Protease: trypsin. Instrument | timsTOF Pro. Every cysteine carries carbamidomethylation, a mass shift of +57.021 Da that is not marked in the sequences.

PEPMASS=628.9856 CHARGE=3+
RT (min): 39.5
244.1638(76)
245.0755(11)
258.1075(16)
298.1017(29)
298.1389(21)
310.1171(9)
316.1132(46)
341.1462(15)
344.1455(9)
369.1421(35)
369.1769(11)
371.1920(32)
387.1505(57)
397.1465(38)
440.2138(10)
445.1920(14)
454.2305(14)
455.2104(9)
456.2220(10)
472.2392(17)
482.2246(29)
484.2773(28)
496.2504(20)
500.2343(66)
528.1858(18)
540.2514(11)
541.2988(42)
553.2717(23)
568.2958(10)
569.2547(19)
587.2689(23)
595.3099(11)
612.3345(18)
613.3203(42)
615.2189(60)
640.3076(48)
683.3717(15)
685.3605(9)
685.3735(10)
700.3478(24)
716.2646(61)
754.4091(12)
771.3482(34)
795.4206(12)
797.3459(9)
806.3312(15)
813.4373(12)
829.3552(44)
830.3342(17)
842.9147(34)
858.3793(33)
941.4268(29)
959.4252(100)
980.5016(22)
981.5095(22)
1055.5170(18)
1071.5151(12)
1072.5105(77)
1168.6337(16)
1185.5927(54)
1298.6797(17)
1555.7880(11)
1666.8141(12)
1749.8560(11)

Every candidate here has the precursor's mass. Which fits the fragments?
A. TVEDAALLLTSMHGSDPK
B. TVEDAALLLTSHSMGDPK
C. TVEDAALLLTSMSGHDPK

Choice C, TVEDAALLLTSMSGHDPK.

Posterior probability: 99%
Peaks accounted for: [(244.1638, "y_2"), (496.2504, "y_4"), (553.2717, "y_5"), (640.3076, "y_6"), (771.3482, "y_7"), (858.3793, "y_8"), (959.4252, "y_9"), (1072.5105, "y_10"), (1185.5927, "y_11"), (1298.6797, "y_12"), (685.3605, "y_13^2+"), (1555.7880, "y_15"), (842.9147, "y_16^2+"), (445.1920, "b_4"), (587.2689, "b_6"), (700.3478, "b_7"), (813.4373, "b_8"), (941.4268, "y_9-18"), (1666.8141, "y_16-18"), (569.2547, "b_6-18"), (795.4206, "b_8-18"), (245.0755, "internal ED"), (258.1075, "internal DAA"), (298.1017, "internal EDA-18"), (310.1171, "internal GHD"), (316.1132, "internal EDA"), (344.1455, "internal VED"), (371.1920, "internal DAAL"), (387.1505, "internal EDAA"), (397.1465, "internal SGHD")]